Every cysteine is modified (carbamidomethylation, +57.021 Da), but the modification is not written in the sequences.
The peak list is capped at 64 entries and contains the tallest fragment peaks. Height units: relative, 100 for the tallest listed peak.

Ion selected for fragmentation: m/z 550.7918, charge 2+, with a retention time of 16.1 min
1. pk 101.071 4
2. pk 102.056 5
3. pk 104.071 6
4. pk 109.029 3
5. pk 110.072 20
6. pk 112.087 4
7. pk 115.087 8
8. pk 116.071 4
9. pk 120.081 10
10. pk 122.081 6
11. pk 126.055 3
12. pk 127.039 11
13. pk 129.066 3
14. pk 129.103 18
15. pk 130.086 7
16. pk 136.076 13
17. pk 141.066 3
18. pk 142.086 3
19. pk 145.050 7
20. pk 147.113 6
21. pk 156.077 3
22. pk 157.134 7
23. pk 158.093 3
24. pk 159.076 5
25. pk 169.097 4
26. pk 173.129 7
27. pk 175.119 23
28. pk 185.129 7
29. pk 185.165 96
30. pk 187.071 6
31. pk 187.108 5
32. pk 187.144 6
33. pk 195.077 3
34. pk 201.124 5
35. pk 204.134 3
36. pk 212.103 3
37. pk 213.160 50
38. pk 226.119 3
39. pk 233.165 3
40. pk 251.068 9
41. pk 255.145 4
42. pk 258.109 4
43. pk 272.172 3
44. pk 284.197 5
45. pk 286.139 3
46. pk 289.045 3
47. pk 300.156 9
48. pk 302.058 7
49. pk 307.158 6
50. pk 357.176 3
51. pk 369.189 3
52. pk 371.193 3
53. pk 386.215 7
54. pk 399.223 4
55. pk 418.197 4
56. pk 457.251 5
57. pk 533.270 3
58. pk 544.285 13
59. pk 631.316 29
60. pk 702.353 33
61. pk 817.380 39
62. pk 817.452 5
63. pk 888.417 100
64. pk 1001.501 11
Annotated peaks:
internal AG-CO 101.07
imm. R-NH3 112.09
internal AG 129.07
internal AS-H2O 141.07
internal LA-CO 157.13
y1-NH3+ 158.09
internal AS 159.08
y1+ 175.12
internal LA 185.13
a2+ 185.17
internal AD 187.07
internal GGP 212.10
b2+ 213.16
y2-NH3+ 255.15
internal ADA 258.11
y2+ 272.17
b3+ 284.20
internal LAD 300.16
y7-H2O++ 307.16
y4-NH3+ 369.19
internal LADA 371.19
y4+ 386.22
b4+ 399.22
y5+ 457.25
y6+ 544.29
y7+ 631.32
y8+ 702.35
y9+ 817.38
y10+ 888.42
y11+ 1001.50
First choice: VLADASSAGGPR
Probability: 0.99
Monoisotopic mass: 1099.5622 Da; Backbone bonds with an ion: 10 of 11; Specificity: one end was not made by the enzyme

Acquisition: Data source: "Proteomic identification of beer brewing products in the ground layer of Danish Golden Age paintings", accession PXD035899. Sample details: material: painting ground layer (canvas). Peptides were generated by digestion with trypsin. Instrument used: Q Exactive HF. Fragmentation used: HCD.